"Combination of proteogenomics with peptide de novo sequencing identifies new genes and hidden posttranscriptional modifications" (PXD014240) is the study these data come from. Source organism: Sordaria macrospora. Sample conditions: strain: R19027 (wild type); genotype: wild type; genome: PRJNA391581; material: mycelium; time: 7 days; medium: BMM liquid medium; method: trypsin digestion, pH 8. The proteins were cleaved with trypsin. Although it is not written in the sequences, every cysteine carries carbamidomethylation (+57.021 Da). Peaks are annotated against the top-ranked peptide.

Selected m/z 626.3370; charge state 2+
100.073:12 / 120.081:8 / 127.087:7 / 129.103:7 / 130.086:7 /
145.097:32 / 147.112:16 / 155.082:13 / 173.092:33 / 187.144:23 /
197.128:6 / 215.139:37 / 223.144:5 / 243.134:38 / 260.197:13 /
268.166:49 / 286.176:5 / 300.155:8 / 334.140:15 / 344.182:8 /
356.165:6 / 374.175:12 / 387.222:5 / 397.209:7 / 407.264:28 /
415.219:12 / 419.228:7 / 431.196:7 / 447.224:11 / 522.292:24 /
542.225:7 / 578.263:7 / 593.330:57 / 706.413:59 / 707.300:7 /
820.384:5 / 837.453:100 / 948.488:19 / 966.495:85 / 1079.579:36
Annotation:
147.11 y(1) +K
260.20 y(2) +L
407.26 y(3) +F
522.29 y(4) +D
593.33 y(5) +A
706.41 y(6) +L
837.45 y(7) +M
419.23 y(7) 2+
966.50 y(8) +E
1079.58 y(9) +L
173.09 b(2) +AT
286.18 b(3) +L
415.22 b(4) +E
129.10 y(1)-H2O
130.09 y(1)-NH3
948.49 y(8)-H2O
155.08 b(2)-H2O
268.17 b(3)-H2O
397.21 b(4)-H2O
145.10 a(2)
387.22 a(4)
187.14 int(TL-CO)
197.13 int(TL-H2O)
215.14 int(TL)
243.13 int(LE)
300.16 int(LAD)
334.14 int(ADF)
344.18 int(TLE)
356.17 int(LEM-H2O)
374.18 int(LEM)
431.20 int(MLAD)
447.22 int(LADF)
120.08 imm. F
ID: ATLEMLADFLK (high, 99%)
PTMs: none; Elemental formula: C57H94N12O17S; Calculated mass: 1250.6581 Da; Intensity explained: 94%; Bond coverage: 9 of 10; Species: Sordaria macrospora; Measured neutral mass: 1250.659 Da; Order not fixed by the main ion series: A1-T2